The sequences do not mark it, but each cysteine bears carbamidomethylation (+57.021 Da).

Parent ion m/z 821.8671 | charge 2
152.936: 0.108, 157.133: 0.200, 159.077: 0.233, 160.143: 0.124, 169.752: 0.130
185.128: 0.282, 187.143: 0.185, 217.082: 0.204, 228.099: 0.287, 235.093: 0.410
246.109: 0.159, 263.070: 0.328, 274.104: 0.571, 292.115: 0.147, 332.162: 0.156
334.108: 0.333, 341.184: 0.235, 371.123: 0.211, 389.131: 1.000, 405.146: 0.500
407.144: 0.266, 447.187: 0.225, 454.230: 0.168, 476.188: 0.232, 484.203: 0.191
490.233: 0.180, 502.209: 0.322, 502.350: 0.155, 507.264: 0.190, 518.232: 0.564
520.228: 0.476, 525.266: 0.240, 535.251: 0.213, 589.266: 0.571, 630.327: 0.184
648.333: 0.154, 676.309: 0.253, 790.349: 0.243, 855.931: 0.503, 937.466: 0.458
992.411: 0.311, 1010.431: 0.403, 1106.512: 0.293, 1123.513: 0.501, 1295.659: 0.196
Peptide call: AIM[+15.9949]DAASGGYGLIDGTD, probability 0.99
Elemental formula: C68H107N17O28S
Precursor error: +0.3 ppm
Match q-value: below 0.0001
Protein: Heme-binding protein A (hbpA, A0A0D8FTQ9)
Protein positions: 310-326
Neutral mass: 1641.720 Da
Termini: one end was not made by the enzyme
Peak annotations: 157.133 -> a2, 159.077 -> internal-AS, 185.128 -> b2, 217.082 -> y2-H2O, 235.093 -> y2, 263.070 -> internal-M[+15.9949]D, 274.104 -> y3-H2O, 292.115 -> y3, 332.162 -> b3, 334.108 -> internal-M[+15.9949]DA, 389.131 -> y4-H2O, 405.146 -> internal-M[+15.9949]DAA, 407.144 -> y4, 447.187 -> b4, 454.230 -> b5-CH4SO, 490.233 -> a5, 502.209 -> y5-H2O, 518.232 -> b5, 520.228 -> y5, 525.266 -> b6-CH4SO, 589.266 -> b6, 676.309 -> b7, 790.349 -> b9, 992.411 -> b11-H2O, 1010.431 -> b11, 1123.513 -> b12

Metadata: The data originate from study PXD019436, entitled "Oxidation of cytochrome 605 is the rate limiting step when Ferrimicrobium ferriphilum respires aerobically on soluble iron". This one is from Ferrimicrobium acidiphilum DSM 19497. Sample details: strain: DSM 19497; material: cells. Digestion of the proteins employed trypsin. Fragmentation by HCD; spectra measured on Orbitrap Fusion.